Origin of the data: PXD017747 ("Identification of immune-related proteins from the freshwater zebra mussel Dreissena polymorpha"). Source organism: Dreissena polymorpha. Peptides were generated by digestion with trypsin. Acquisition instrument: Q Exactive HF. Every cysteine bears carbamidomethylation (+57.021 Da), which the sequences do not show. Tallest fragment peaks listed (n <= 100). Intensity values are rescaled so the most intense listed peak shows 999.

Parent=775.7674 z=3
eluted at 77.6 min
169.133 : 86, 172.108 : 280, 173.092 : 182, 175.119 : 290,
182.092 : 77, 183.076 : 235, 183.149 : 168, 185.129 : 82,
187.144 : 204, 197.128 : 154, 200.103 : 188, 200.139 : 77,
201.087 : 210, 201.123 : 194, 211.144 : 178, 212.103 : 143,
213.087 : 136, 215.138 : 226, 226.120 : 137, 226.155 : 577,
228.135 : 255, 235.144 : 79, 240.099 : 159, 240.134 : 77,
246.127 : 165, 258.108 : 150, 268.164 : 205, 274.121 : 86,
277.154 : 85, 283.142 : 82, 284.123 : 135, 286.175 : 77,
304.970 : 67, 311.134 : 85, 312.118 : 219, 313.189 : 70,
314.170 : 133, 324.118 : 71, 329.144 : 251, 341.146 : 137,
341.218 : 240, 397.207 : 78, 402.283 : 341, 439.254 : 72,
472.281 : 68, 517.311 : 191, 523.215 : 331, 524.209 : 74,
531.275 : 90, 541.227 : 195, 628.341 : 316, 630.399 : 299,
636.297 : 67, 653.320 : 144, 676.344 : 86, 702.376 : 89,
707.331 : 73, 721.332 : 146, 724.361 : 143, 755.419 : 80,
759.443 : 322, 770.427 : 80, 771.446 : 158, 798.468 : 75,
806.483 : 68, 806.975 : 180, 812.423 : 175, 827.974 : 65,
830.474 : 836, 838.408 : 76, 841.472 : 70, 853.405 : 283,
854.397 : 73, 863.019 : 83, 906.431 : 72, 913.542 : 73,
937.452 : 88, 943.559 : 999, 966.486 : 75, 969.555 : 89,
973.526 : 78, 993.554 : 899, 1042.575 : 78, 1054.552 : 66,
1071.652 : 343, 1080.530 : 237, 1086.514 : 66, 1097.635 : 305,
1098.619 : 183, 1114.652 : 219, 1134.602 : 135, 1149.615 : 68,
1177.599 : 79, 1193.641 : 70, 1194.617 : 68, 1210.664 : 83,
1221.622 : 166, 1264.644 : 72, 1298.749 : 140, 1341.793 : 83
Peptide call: QAEQTLAELNIK(carb)LAEIDRVK
Conf.: 90%
Molecular formula: C100H173N29O34
Observed mass: 2324.280 Da
Identified fragments:
* 172.108 = a2
* 182.092 = b2-H2O
* 183.076 = b2-NH3
* 200.103 = b2
* 268.164 = int TLA-H2O
* 286.175 = int TLA
* 311.134 = b3-H2O
* 312.118 = b3-NH3
* 314.170 = int LAE
* 329.144 = b3
* 341.218 = int LNI
* 402.283 = y3
* 472.281 = y8^2+
* 517.311 = y4
* 541.227 = b5-NH3
* 630.399 = y5
* 653.320 = b6-H2O
* 724.361 = b7-H2O
* 759.443 = y6
* 827.974 = y14^2+
* 830.474 = y7
* 853.405 = b8-H2O
* 854.397 = b8-NH3
* 943.559 = y8
* 966.486 = b9-H2O
* 1080.530 = b10-H2O
* 1097.635 = y9-NH3
* 1114.652 = y9
* 1194.617 = b11-NH3
* 1341.793 = y11